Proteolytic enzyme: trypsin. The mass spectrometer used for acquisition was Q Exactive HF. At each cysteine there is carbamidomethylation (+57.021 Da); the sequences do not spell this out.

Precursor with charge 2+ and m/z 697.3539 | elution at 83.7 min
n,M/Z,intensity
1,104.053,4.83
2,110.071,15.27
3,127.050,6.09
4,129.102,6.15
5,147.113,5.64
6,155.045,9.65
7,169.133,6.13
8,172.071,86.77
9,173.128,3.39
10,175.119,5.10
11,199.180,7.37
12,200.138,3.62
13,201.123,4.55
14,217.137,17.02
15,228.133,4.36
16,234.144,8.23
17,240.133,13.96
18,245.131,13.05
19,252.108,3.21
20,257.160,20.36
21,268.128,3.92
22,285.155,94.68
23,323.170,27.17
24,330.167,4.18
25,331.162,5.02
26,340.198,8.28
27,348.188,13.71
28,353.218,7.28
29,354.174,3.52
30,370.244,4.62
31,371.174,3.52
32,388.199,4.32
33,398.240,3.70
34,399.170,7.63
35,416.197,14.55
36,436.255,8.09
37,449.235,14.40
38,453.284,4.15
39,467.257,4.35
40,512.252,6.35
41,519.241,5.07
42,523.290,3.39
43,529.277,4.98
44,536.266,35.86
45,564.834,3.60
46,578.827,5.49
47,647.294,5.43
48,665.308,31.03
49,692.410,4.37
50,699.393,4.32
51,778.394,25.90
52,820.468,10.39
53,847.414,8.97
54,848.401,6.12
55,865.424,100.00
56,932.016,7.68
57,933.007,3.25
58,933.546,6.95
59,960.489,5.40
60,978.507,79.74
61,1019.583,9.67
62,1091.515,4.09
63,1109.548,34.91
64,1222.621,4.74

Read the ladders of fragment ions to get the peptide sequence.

The 2+ precursor ion, m/z 697.3539, has neutral mass 1392.693 Da.

The y series goes from the C-terminus, and its starting value is water plus a proton (19.018):
y1 147.113: +128.095 = K
y2 234.144: +87.031 = S
y3 348.188: +114.044 = N
y4 449.235: +101.047 = T
y5 536.266: +87.031 = S
y6 665.308: +129.042 = E
y7 778.394: +113.086 = L/I
y8 865.424: +87.030 = S
y9 978.507: +113.083 = L/I
y10 1109.548: +131.041 = M
y11 1222.621: +113.073 = L/I
Last y ion to whole peptide (MH+): 171.08 = a gap that fits G + N (order open)

b series | from N-terminus | start H+ (1.007):
b2 172.071: +171.064 = a gap that fits G + N (order open)
b3 285.155: +113.084 = L/I
b4 416.197: +131.042 = M
b5 529.277: +113.080 = L/I

Reading, N- to C-terminus: (171.064 Da)LMLSLESTNSK (unresolved stretches are given as masses). Each L may be isoleucine.

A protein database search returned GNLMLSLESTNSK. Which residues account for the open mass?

The gap of 171.064 is GN, calculated 171.064.
Calculated mass 1392.692 Da; observed 1392.693 Da.

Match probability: 0.99
Ions assigned:
mz,ion
104.053,M immonium
129.102,y1-H2O+
147.113,y1+
155.045,b2-NH3+
172.071,b2+
173.128,int LS-CO
200.138,int NL-CO
201.123,int LS
217.137,int LM-CO
228.133,int NL
234.144,y2+
245.131,int LM
257.160,a3+
268.128,b3-NH3+
285.155,b3+
330.167,int SLE
331.162,y3-NH3+
348.188,y3+
388.199,a4+
399.170,b4-NH3+
416.197,b4+
449.235,y4+
512.252,b5-NH3+
519.241,y5-NH3+
529.277,b5+
536.266,y5+
647.294,y6-H2O+
665.308,y6+
778.394,y7+
847.414,y8-H2O+
848.401,y8-NH3+
865.424,y8+
960.489,y9-H2O+
978.507,y9+
1109.548,y10+
1222.621,y11+